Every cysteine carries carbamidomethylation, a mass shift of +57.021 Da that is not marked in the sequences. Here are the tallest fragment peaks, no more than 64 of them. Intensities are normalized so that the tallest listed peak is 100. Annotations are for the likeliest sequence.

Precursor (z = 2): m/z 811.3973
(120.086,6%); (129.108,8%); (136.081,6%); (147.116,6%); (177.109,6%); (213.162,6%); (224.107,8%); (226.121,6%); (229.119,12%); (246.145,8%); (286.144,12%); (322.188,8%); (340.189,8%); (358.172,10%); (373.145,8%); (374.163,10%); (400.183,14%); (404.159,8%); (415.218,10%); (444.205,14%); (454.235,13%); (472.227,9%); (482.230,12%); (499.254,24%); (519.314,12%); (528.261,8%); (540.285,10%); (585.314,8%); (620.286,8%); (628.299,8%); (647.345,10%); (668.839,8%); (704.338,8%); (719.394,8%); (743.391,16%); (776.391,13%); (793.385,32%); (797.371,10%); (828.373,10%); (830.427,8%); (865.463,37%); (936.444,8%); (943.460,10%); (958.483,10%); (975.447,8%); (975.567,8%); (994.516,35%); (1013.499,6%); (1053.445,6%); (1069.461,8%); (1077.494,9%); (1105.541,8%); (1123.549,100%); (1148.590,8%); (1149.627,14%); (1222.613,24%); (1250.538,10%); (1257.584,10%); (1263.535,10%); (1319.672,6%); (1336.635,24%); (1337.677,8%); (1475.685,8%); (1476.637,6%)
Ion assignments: 147.116 = y1; 647.345 = y5; 865.463 = y7; 994.516 = y8; 1123.549 = y9; 1222.613 = y10; 1336.635 = y11; 668.839 = y11^2; 286.144 = b3; 400.183 = b4; 499.254 = b5; 628.299 = b6; 828.373 = b8; 975.447 = b9; 1263.535 = b11; 1475.685 = b13; 1105.541 = y9-H2O; 482.230 = b5-NH3; 213.162 = int. IV; 229.119 = int. VE
Best match: DGINVEEAFQCIVK (99%)
Modified residues: only the fixed ones
Elemental formula: C70H112N18O24S
Error: -1.1 ppm
Intensity explained: 48%
Measured neutral mass: 1620.780 Da
Order taken from the database: D1-I3, Q10-C11, I12-V13

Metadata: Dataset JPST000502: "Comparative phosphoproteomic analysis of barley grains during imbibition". Sample conditions: organism: Hordeum vulgare; strain: Golden Promise; material: embryo; extract: phosphopeptide enrichment (HAMMOC, titania). Protease for the digest: trypsin. Spectra from TripleTOF 5600.